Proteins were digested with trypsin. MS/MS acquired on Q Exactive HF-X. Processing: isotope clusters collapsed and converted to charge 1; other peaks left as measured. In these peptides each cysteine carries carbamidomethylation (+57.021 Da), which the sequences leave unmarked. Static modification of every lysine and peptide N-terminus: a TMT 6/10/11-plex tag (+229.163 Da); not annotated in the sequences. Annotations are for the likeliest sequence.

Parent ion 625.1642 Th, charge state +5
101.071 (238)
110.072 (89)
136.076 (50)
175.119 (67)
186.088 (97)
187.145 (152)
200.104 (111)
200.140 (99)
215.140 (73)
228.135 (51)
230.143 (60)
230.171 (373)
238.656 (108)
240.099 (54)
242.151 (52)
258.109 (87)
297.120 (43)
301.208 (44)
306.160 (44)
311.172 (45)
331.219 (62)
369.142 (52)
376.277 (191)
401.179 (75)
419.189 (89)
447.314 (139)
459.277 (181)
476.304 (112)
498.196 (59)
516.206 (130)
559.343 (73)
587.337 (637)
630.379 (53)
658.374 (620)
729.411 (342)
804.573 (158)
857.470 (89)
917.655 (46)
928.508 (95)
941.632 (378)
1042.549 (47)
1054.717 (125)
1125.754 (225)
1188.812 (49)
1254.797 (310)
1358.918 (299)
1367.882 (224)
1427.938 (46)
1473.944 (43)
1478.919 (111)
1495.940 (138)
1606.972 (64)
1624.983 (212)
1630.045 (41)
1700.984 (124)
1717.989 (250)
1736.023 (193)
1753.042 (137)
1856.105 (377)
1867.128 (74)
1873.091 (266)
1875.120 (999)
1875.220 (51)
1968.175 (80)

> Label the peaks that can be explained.
101.071 is immonium Q | 110.072 is immonium H | 186.088 is AN internal | 187.145 is IT-CO internal | 200.104 is QA internal | 200.140 is NI-CO internal | 215.140 is IT internal | 228.135 is NI internal | 230.171 is whole tag | 240.099 is QE-H2O internal | 242.151 is LQ internal | 258.109 is QE internal | 331.219 is b1 | 376.277 is y1 | 447.314 is y2 | 459.277 is b2 | 559.343 is a3 | 587.337 is b3 | 630.379 is a4 | 658.374 is b4 | 729.411 is b5 | 804.573 is y3 | 857.470 is b6 | 928.508 is b7 | 941.632 is y4 | 1042.549 is b8 | 1054.717 is y5 | 1125.754 is y6 | 1254.797 is y7 | 1367.882 is y8 | 1478.919 is y9-NH3 | 1495.940 is y9 | 1606.972 is y10-H2O | 1624.983 is y10 | 1736.023 is y11-NH3 | 1753.042 is y11

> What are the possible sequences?
TQQAAQANITLQEQIEAIHKAK
Confidence: high

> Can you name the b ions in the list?
b1, b2, b3, b4, b5, b6, b7 and b8.

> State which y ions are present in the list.
y1, y2, y3, y4, y5, y6, y7, y8, y9, y10 and y11.

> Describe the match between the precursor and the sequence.
The error is -0.6 ppm, given a calculated m/z of 625.1646.